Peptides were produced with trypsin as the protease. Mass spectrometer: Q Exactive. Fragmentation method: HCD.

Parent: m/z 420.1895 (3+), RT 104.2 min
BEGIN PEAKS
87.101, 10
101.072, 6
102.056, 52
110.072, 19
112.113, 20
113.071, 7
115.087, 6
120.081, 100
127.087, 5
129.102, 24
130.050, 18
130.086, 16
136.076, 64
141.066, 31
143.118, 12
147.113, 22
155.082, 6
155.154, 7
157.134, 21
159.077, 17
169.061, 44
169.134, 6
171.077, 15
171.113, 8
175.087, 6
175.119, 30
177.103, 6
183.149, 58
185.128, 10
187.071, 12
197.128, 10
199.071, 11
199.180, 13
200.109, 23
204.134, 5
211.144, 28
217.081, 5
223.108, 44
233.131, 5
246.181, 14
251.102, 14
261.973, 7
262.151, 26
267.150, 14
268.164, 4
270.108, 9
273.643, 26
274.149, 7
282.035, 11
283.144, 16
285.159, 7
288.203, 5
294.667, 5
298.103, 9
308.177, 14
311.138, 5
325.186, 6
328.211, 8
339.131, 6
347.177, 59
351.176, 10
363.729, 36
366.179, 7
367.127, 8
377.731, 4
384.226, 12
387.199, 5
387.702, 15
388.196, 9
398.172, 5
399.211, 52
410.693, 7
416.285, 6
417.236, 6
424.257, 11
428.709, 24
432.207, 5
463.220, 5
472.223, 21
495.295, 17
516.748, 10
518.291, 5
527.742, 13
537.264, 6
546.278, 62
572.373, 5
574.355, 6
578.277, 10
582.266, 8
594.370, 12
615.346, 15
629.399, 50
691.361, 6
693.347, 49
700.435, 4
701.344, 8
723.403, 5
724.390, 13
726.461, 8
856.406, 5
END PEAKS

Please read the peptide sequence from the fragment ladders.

The neutral mass is 1257.547 Da for the 3+ precursor at m/z 420.1895.

Starting from water plus a proton (19.018), the y series reads from the C-terminus:
y1 175.119: +156.101 = R
y2 262.151: +87.032 = S
y3 399.211: +137.060 = H
y4 546.278: +147.067 = F
y5 693.347: +147.069 = F
y6 856.406: +163.059 = Y
Last y ion to MH+: 402.15 = a gap (residues unknown)

Together the steps give {402.15}YFFHSR, with each open stretch written as its mass.

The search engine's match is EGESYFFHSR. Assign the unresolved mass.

The gap of 402.15 is EGES, calculated 402.139.
Calculated mass 1257.541 Da; observed 1257.547 Da.

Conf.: firm, 99%
Fragment assignments:
* 175.12 = y1
* 262.15 = y2
* 399.21 = y3
* 200.11 = y3++
* 546.28 = y4
* 273.64 = y4++
* 693.35 = y5
* 347.18 = y5++
* 856.41 = y6
* 428.71 = y6++
* 472.22 = y7++
* 187.07 = b2
* 463.22 = y7-H2O++
* 527.74 = y8-H2O++
* 169.06 = b2-H2O
* 298.10 = b3-H2O
* 102.06 = a1
* 159.08 = a2
* 199.07 = internal ES-H2O
* 217.08 = internal ES
* 223.11 = internal SY-CO
* 251.10 = internal SY
* 283.14 = internal YF-CO
* 311.14 = internal YF
* 398.17 = internal SYF
* 110.07 = imm. H
* 120.08 = imm. F
* 136.08 = imm. Y